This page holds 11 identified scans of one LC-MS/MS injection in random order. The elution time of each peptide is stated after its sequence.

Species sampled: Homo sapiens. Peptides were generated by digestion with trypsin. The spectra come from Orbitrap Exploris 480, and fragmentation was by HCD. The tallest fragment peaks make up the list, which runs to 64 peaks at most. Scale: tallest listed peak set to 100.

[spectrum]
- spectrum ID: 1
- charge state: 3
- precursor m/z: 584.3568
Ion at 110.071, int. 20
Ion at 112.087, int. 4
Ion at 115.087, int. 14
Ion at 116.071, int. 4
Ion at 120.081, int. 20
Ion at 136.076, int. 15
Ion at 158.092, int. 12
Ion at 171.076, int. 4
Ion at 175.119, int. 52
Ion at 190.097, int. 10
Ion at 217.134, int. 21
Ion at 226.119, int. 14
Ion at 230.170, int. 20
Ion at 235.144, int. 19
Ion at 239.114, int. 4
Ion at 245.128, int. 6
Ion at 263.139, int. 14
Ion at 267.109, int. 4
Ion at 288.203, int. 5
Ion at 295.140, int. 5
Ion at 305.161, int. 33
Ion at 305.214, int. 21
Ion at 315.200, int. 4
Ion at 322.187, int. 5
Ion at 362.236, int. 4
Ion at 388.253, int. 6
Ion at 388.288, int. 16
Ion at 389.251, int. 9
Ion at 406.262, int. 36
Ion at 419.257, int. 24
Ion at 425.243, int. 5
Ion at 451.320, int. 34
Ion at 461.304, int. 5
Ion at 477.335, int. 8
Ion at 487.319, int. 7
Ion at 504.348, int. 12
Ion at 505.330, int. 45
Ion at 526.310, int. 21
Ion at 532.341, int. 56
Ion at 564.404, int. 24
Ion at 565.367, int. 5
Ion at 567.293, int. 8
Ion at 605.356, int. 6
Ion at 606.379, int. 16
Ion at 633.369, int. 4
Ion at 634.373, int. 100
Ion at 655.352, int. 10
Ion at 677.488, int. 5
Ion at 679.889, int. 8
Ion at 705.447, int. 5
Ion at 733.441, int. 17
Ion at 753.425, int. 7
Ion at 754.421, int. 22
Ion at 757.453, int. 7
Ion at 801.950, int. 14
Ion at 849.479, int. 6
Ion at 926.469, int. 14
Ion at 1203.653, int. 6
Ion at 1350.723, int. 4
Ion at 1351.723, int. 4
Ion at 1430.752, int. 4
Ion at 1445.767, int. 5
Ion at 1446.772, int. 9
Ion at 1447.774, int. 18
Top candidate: (tmtpro)-NIPQSTEILK(tmtpro)
Confidence: confident
Not ruled out: n/a
Peak annotations: {"451.32": "y1", "564.40": "y2", "677.49": "y3", "419.26": "b1", "532.34": "b2", "757.45": "b4", "504.35": "a2", "305.21": "tag ion"}
Probable co-eluting peptide: (tmtpro)-TVEVPFK(tmtpro)GDVEHTIR, 4+, precursor 584.59. Ions: y1 175.12, y2 288.20, y3 389.25, b2 505.33, y4 526.31, b3 634.37, y5 655.35, b4 733.44, y6 754.42, y8 926.47
Elution time: 91.3 minutes

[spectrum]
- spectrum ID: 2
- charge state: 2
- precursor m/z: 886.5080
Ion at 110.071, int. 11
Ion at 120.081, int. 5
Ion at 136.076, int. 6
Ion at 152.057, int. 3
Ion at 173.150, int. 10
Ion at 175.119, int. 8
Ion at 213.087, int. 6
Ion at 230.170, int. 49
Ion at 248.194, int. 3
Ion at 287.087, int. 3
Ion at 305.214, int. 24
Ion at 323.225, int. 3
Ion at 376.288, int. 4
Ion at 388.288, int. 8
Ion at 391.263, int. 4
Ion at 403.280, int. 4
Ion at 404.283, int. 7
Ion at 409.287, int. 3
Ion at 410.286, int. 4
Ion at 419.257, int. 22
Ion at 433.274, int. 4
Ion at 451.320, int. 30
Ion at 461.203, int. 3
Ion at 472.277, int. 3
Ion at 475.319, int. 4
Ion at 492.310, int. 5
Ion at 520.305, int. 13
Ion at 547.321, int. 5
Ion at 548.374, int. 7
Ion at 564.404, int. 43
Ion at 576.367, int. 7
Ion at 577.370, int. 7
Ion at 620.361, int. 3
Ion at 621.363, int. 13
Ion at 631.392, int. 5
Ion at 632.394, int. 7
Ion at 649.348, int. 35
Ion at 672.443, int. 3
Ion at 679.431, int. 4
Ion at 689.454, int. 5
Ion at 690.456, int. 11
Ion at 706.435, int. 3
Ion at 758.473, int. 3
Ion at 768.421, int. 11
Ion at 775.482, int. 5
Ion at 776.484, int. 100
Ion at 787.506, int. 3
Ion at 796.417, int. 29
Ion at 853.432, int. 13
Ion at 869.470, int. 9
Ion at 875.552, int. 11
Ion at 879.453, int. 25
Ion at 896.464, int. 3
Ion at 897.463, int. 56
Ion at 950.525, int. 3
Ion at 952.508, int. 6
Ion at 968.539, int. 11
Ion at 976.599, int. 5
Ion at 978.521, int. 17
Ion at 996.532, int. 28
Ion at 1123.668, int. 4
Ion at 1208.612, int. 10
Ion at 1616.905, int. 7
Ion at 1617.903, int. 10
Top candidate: (tmtpro)-NTEFTVPDLK(tmtpro)
Confidence: confident
Not ruled out: n/a
Peak annotations: {"451.32": "y1", "564.40": "y2", "679.43": "y3", "776.48": "y4", "875.55": "y5", "976.60": "y6", "1123.67": "y7", "419.26": "b1", "520.31": "b2", "649.35": "b3", "796.42": "b4", "897.46": "b5", "996.53": "b6", "1208.61": "b8", "758.47": "y4-H2O", "879.45": "b5-H2O", "978.52": "b6-H2O", "391.26": "a1", "492.31": "a2", "768.42": "a4", "869.47": "a5", "968.54": "a6", "213.09": "internal-PD", "120.08": "imm. F", "305.21": "tag ion"}
Elution time: 101.2 minutes

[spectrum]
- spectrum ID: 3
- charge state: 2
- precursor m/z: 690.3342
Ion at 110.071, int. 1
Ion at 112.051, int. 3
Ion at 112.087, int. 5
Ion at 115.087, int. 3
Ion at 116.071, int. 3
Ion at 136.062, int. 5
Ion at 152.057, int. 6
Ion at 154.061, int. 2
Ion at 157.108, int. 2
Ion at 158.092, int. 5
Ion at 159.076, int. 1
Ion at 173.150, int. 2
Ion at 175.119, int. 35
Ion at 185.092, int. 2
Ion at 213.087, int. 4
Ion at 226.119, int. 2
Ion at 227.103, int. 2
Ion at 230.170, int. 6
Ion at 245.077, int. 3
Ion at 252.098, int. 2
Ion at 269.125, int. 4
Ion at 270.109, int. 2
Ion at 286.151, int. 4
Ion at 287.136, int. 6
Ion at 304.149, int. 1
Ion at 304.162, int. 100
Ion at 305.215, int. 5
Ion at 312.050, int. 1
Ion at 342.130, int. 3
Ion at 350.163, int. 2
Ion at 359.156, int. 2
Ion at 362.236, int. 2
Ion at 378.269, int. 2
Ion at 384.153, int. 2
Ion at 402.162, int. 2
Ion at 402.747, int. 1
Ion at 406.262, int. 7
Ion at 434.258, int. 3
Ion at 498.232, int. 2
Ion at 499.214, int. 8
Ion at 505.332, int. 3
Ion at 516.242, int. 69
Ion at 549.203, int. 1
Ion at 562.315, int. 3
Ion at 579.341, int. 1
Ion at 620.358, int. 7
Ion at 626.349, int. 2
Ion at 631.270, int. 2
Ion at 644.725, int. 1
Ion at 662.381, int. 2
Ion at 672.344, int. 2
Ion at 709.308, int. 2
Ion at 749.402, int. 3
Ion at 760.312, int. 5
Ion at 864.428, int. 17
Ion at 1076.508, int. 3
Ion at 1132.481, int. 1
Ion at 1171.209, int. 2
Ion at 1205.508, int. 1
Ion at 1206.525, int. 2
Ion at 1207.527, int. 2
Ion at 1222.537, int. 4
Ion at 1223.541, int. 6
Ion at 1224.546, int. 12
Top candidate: (tmtpro)-TVDEDPDER
Confidence: confident
Not ruled out: n/a
Peak annotations: {"175.12": "y1", "304.16": "y2", "516.24": "y4", "631.27": "y5", "760.31": "y6", "406.26": "b1", "505.33": "b2", "620.36": "b3", "749.40": "b4", "864.43": "b5", "1076.51": "b7", "157.11": "y1-H2O", "158.09": "y1-NH3", "286.15": "y2-H2O", "287.14": "y2-NH3", "402.16": "y3-NH3", "498.23": "y4-H2O", "499.21": "y4-NH3", "378.27": "a1", "185.09": "internal-DP-CO", "213.09": "internal-DP", "245.08": "internal-DE", "342.13": "internal-EDP", "112.09": "imm. R-NH3", "305.22": "tag ion"}
Elution time: 49.0 minutes

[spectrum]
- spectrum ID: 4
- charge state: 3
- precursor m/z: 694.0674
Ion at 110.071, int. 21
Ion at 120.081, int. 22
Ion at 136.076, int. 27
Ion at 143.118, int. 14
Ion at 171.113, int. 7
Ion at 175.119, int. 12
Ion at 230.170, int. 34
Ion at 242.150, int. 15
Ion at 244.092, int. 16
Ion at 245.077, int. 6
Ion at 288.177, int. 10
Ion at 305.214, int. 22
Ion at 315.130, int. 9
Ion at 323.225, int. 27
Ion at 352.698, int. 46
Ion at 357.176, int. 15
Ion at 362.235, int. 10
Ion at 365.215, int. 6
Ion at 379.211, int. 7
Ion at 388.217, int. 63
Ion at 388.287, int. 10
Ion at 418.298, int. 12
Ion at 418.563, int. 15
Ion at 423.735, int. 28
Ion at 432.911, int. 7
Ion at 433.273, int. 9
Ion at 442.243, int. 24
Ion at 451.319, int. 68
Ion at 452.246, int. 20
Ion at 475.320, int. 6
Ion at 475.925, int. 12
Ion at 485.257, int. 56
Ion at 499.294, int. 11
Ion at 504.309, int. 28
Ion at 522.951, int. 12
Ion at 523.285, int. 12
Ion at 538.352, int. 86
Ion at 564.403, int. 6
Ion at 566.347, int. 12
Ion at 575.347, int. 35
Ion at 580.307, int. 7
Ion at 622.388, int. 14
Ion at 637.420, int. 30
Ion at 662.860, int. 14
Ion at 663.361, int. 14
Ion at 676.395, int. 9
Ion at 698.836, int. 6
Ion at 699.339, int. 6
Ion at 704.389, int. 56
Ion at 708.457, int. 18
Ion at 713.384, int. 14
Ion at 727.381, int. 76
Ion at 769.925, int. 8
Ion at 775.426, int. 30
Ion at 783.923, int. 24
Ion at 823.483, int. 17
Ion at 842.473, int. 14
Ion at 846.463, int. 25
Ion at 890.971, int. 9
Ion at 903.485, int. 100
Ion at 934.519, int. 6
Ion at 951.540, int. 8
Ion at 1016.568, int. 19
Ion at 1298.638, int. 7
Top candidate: (tmtpro)-GAAAEAAGILQDAVSK(tmtpro)
Confidence: confident
Not ruled out: n/a
Peak annotations: {"451.32": "y1", "538.35": "y2", "637.42": "y3", "708.46": "y4", "823.48": "y5", "951.54": "y6", "362.24": "b1", "433.27": "b2", "504.31": "b3", "575.35": "b4", "704.39": "b5", "775.43": "b6", "846.46": "b7", "903.49": "b8", "1016.57": "b9", "934.52": "y6-NH3", "676.40": "a5", "242.15": "internal-AGI", "315.13": "internal-QDA", "357.18": "internal-LQD", "305.21": "tag ion"}
Elution time: 114.3 minutes

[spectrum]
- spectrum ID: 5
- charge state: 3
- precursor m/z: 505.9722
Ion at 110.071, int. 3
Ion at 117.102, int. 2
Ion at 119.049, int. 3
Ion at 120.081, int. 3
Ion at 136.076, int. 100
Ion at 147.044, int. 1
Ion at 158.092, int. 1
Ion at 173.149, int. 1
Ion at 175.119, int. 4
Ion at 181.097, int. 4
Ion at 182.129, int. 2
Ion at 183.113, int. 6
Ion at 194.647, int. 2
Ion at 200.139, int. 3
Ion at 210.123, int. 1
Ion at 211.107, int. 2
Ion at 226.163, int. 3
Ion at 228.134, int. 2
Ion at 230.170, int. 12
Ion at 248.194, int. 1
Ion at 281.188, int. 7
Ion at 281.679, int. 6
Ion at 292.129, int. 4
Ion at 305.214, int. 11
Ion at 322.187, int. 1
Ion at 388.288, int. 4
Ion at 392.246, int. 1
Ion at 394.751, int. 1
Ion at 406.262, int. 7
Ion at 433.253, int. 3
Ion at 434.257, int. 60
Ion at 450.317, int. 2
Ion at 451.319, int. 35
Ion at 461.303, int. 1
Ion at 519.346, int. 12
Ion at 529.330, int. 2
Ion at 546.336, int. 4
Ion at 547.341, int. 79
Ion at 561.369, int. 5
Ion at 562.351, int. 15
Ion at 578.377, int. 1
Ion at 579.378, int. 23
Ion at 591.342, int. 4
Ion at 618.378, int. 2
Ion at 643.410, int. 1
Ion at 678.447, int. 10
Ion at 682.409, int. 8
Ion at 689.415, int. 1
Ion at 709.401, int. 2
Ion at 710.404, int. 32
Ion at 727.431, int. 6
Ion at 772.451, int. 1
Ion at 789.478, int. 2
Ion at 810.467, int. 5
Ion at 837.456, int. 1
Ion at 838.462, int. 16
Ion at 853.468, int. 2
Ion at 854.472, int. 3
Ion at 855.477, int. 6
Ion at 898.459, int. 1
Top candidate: (tmtpro)-EIYQVQK(tmtpro)
Confidence: fairly confident
Not ruled out: n/a
Peak annotations: {"451.32": "y1", "226.16": "y1^2", "579.38": "y2", "678.45": "y3", "434.26": "b1", "547.34": "b2", "710.40": "b3", "838.46": "b4", "561.37": "y2-H2O", "562.35": "y2-NH3", "281.68": "y2-NH3^2", "789.48": "y4-NH3", "529.33": "b2-H2O", "406.26": "a1", "519.35": "a2", "682.41": "a3", "810.47": "a4", "200.14": "internal-QV-CO", "228.13": "internal-QV", "292.13": "internal-YQ", "136.08": "imm. Y", "305.21": "tag ion"}
Elution time: 79.0 minutes

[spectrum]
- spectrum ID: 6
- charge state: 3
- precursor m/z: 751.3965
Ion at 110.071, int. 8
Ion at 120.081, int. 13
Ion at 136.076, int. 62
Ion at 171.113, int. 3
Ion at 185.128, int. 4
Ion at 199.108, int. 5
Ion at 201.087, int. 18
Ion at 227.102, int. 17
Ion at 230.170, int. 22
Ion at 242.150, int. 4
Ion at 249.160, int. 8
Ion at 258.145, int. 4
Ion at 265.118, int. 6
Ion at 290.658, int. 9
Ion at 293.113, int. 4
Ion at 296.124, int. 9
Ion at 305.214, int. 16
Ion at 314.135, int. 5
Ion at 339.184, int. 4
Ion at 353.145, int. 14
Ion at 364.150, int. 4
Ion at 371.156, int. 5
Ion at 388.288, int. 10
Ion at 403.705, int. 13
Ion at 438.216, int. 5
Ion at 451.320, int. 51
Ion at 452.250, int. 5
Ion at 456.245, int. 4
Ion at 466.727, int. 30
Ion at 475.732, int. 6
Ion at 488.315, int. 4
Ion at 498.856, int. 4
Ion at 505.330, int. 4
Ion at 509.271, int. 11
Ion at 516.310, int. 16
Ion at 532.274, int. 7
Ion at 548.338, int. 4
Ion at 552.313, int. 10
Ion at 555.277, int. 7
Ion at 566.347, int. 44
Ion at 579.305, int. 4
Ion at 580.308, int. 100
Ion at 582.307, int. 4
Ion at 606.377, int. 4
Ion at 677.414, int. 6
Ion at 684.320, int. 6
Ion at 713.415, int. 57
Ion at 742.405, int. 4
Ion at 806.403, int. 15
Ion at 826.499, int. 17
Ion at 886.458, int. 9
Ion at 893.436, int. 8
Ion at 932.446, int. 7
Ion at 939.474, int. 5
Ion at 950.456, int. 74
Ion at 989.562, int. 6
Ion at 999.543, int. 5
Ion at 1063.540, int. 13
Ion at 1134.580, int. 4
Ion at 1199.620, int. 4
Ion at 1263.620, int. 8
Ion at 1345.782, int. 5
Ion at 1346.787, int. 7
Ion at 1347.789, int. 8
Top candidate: (tmtpro)-M(ox)GAPESGLAEYLFDK(tmtpro)
Confidence: confident
Not ruled out: n/a
Peak annotations: {"451.32": "y1", "566.35": "y2", "713.42": "y3", "826.50": "y4", "989.56": "y5", "452.25": "b1", "509.27": "b2", "580.31": "b3", "806.40": "b5", "893.44": "b6", "950.46": "b7", "1063.54": "b8", "1134.58": "b9", "1263.62": "b10", "548.34": "y2-H2O", "516.31": "b3-CH4SO", "742.41": "b5-CH4SO", "886.46": "b7-CH4SO", "932.45": "b7-H2O", "999.54": "b8-CH4SO", "1199.62": "b10-CH4SO", "552.31": "a3", "171.11": "internal-GL", "185.13": "internal-LA", "199.11": "internal-PE-CO", "201.09": "internal-AE", "227.10": "internal-PE", "242.15": "internal-GLA", "258.15": "internal-SGL", "265.12": "internal-EY-CO", "293.11": "internal-EY", "296.12": "internal-PES-H2O", "314.14": "internal-PES", "364.15": "internal-AEY", "371.16": "internal-PESG", "555.28": "internal-PESGLA", "120.08": "imm. F", "136.08": "imm. Y", "305.21": "tag ion"}
Elution time: 118.9 minutes

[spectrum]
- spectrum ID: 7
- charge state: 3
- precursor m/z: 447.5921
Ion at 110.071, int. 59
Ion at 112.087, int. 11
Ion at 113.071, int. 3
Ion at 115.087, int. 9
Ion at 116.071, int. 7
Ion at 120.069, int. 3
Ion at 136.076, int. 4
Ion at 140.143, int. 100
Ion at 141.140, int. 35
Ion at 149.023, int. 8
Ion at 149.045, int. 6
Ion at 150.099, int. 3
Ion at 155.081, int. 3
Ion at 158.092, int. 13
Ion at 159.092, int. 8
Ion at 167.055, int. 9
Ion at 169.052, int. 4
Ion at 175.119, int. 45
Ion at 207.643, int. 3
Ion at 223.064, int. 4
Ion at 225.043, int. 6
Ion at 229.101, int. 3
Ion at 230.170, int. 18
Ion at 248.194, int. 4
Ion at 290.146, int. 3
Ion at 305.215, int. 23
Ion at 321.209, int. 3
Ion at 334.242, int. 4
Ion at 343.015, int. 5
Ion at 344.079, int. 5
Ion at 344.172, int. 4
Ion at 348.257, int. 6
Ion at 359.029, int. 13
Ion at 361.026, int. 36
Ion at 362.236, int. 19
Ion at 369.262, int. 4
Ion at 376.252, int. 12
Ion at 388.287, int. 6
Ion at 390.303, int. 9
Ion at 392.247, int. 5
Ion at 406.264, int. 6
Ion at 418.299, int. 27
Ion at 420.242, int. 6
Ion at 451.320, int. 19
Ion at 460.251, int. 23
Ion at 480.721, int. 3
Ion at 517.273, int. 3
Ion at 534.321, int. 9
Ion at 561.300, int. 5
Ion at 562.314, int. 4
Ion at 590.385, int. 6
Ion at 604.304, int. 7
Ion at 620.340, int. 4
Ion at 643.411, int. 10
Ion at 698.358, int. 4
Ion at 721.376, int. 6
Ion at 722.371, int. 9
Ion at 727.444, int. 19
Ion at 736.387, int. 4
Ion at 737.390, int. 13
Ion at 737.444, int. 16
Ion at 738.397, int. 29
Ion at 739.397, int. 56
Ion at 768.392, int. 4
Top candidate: (tmtpro)-LPQHTPTSR
Confidence: confident
Not ruled out: n/a
Peak annotations: {"175.12": "y1", "460.25": "y4", "561.30": "y5", "698.36": "y6", "418.30": "b1", "643.41": "b3", "158.09": "y1-NH3", "390.30": "a1", "110.07": "imm. H", "112.09": "imm. R-NH3", "305.22": "tag ion"}
Elution time: 52.5 minutes

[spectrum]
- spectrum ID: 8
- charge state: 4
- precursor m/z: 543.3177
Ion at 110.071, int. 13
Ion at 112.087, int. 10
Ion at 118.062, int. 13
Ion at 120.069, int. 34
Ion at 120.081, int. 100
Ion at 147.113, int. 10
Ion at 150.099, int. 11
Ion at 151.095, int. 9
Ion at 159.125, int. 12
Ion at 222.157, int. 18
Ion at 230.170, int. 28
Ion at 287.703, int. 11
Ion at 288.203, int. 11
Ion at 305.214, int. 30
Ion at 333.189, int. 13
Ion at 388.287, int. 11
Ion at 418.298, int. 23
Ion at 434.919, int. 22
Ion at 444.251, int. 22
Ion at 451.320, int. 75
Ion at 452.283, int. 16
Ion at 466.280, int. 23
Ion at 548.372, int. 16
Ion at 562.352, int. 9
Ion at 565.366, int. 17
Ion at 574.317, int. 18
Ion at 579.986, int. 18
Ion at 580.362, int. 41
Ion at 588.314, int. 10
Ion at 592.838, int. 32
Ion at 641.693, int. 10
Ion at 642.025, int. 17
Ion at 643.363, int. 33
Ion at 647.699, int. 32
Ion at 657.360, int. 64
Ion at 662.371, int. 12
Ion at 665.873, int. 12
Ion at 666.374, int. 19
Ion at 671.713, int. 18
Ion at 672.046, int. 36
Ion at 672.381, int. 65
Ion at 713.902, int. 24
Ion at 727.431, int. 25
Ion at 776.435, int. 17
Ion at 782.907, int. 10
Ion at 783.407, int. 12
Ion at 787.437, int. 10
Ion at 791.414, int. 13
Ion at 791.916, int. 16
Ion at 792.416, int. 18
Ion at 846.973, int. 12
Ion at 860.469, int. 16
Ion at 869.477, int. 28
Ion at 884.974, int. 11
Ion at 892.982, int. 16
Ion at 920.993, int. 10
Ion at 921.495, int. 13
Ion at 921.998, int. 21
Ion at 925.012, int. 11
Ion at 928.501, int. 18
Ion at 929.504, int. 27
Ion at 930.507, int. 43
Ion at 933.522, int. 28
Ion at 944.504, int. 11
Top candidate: (tmtpro)-LRELDRNELFEK(tmtpro)
Confidence: confident
Not ruled out: n/a
Peak annotations: {"451.32": "y1", "580.36": "y2", "727.43": "y3", "418.30": "b1", "287.70": "b2^2", "466.28": "b5^2", "665.87": "b8^2", "444.25": "b8^3", "860.47": "b11^2", "562.35": "y2-H2O", "592.84": "b7-NH3^2", "657.36": "b8-NH3^2", "713.90": "b9-NH3^2", "787.44": "b10-NH3^2", "112.09": "imm. R-NH3", "120.08": "imm. F", "305.21": "tag ion", "666.37": "b8^2 isotope"}
Elution time: 90.4 minutes

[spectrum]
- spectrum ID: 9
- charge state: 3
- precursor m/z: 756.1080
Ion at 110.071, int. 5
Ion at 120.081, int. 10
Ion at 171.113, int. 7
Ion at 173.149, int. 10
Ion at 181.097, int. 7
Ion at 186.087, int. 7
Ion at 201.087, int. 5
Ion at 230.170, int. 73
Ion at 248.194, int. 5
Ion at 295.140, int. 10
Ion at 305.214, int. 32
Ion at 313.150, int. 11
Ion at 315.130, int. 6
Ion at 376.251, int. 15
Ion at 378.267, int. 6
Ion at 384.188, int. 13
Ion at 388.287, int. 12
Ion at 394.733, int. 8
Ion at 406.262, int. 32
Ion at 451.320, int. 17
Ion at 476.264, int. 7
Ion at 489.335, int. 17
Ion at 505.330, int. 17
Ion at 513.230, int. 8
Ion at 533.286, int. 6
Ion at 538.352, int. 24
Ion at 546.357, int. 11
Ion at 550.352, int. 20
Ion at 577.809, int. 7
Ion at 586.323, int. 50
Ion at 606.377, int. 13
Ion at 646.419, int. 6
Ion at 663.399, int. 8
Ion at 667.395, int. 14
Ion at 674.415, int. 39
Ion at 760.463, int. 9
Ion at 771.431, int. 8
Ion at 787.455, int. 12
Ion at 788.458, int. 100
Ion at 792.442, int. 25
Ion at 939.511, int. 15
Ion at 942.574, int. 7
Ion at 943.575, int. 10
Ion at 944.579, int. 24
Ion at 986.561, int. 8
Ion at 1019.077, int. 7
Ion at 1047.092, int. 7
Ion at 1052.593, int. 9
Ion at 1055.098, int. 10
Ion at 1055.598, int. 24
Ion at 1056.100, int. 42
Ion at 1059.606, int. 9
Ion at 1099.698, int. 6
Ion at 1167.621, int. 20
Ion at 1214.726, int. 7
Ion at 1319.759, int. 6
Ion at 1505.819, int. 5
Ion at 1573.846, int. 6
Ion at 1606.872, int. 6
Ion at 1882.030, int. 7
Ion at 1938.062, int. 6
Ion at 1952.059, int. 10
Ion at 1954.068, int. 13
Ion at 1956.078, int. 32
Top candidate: (tmtpro)-TVTGEFIDK(tmtpro)ESK(tmtpro)
Confidence: confident
Not ruled out: n/a
Peak annotations: {"451.32": "y1", "538.35": "y2", "667.40": "y3", "1099.70": "y4", "550.35": "y4^2", "1214.73": "y5", "406.26": "b1", "505.33": "b2", "606.38": "b3", "663.40": "b4", "792.44": "b5", "939.51": "b6", "1052.59": "b7", "1167.62": "b8", "378.27": "a1", "120.08": "imm. F", "305.21": "tag ion"}
Elution time: 87.4 minutes

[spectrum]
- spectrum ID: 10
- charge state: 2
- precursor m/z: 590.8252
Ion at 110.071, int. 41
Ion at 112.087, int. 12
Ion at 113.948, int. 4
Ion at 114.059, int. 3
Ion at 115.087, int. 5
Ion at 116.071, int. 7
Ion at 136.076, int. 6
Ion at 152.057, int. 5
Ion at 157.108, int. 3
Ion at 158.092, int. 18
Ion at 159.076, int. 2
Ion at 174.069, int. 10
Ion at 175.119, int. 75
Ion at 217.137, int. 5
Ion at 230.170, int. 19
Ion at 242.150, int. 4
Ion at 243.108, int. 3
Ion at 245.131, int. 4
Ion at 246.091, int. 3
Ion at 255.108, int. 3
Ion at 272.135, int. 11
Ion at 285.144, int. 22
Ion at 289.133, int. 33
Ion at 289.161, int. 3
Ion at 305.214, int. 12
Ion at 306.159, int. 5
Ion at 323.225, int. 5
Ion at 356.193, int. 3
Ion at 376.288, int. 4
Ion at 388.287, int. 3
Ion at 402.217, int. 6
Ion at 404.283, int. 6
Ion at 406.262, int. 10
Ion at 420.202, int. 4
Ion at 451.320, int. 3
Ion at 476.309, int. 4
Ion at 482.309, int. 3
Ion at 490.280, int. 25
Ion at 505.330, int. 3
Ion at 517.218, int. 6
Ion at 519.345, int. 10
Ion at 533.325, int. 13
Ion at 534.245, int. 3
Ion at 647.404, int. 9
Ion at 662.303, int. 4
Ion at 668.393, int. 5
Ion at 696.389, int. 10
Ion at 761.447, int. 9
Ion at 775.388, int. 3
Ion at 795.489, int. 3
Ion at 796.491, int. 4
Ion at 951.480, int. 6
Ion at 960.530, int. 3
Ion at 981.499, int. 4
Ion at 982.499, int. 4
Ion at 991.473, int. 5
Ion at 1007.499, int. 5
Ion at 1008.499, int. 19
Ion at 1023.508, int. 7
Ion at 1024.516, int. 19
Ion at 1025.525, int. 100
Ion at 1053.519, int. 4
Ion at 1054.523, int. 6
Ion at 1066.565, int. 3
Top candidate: (tmtpro)-TLQNMNR
Confidence: confident
Not ruled out: n/a
Peak annotations: {"175.12": "y1", "289.16": "y2", "420.20": "y3", "534.25": "y4", "662.30": "y5", "775.39": "y6", "406.26": "b1", "519.35": "b2", "647.40": "b3", "761.45": "b4", "157.11": "y1-H2O", "158.09": "y1-NH3", "272.14": "y2-NH3", "517.22": "y4-NH3", "356.19": "internal-LQN", "112.09": "imm. R-NH3", "305.21": "tag ion"}
Elution time: 56.0 minutes

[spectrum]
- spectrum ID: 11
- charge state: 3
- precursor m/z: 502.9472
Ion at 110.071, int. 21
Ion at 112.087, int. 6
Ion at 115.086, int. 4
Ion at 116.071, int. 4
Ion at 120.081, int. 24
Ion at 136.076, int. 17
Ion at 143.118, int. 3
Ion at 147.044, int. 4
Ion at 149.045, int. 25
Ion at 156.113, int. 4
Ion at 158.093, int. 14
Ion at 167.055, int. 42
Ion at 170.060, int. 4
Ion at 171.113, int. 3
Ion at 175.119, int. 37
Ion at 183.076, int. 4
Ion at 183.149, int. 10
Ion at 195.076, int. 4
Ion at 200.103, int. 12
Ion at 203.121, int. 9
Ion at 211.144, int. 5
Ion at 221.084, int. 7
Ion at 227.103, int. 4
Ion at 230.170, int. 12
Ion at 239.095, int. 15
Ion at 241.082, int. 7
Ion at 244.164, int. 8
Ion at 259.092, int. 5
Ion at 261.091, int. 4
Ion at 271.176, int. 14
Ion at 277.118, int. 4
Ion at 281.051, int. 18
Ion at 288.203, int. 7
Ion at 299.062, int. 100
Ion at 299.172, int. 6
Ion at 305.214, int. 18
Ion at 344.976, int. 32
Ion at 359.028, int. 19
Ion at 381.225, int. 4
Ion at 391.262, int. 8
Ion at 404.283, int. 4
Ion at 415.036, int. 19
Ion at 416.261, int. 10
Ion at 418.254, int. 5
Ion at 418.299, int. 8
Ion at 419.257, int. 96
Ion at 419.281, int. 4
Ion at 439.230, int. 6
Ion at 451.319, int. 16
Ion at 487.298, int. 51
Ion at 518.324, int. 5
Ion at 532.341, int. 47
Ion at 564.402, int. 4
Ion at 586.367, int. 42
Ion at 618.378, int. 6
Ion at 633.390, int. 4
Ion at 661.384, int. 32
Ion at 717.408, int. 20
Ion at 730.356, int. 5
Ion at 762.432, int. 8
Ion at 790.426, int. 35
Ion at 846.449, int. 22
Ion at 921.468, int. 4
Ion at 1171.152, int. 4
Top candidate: (tmtpro)-NIEEMVAQLR
Confidence: confident
Not ruled out: n/a
Peak annotations: {"175.12": "y1", "288.20": "y2", "416.26": "y3", "487.30": "y4", "586.37": "y5", "717.41": "y6", "846.45": "y7", "419.26": "b1", "532.34": "b2", "661.38": "b3", "790.43": "b4", "921.47": "b5", "158.09": "y1-NH3", "271.18": "y2-NH3", "391.26": "a1", "633.39": "a3", "762.43": "a4", "143.12": "internal-VA-CO", "171.11": "internal-VA", "200.10": "internal-AQ", "241.08": "internal-EE-H2O", "259.09": "internal-EE", "261.09": "internal-EM", "299.17": "internal-VAQ", "112.09": "imm. R-NH3", "305.21": "tag ion"}
Elution time: 110.3 minutes